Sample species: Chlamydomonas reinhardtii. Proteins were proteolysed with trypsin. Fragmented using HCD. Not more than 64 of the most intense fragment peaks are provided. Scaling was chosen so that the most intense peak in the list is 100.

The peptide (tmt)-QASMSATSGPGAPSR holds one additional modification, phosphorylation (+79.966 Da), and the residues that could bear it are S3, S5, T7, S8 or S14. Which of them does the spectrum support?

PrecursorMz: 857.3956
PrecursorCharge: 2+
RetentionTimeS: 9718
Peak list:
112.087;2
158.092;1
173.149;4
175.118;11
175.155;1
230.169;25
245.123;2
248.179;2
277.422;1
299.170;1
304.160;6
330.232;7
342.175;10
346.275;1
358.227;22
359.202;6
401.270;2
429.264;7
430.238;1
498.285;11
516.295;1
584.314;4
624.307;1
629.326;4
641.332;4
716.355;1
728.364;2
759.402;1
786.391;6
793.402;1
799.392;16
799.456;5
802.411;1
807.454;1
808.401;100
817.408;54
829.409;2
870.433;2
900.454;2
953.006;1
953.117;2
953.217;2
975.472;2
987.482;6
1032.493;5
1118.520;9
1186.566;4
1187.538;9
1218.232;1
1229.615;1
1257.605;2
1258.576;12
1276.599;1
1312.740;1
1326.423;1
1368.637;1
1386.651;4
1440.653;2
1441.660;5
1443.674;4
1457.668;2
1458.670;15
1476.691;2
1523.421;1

What is seen for y11 at 987.482 and y12 at 1118.520 fits S3 and does not fit S5. On the basis of y9 at 829.409, y11 at 987.482 and y12 at 1118.520, the site that fits is S3, not T7. The ions y8 at 728.364, y11 at 987.482 and y12 at 1118.520 fit S3 and not S8. The modification is placed on S3, which gives (tmt)-QAS(ph)MSATSGPGAPSR.

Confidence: 99%
Peaks accounted for:
- imm(R-NH3), 112.087
- y1-NH3, 158.092
- y1, 175.118
- whole tag, 230.169
- y2-NH3, 245.123
- a1, 330.232
- y3-NH3, 342.175
- b1, 358.227
- y3, 359.202
- a2, 401.270
- b2, 429.264
- y4, 430.238
- b3-H3PO4, 498.285
- y6, 584.314
- y7-NH3, 624.307
- b4-H3PO4, 629.326
- y7, 641.332
- b5-H3PO4, 716.355
- y8, 728.364
- parent-H3PO4^2, 808.401
- y9, 829.409
- y10, 900.454
- b8-H3PO4, 975.472
- y11, 987.482
- b9-H3PO4, 1032.493
- y12, 1118.520
- b11-H3PO4, 1186.566
- y13-H3PO4, 1187.538
- b12-H3PO4, 1257.605
- y14-H3PO4, 1258.576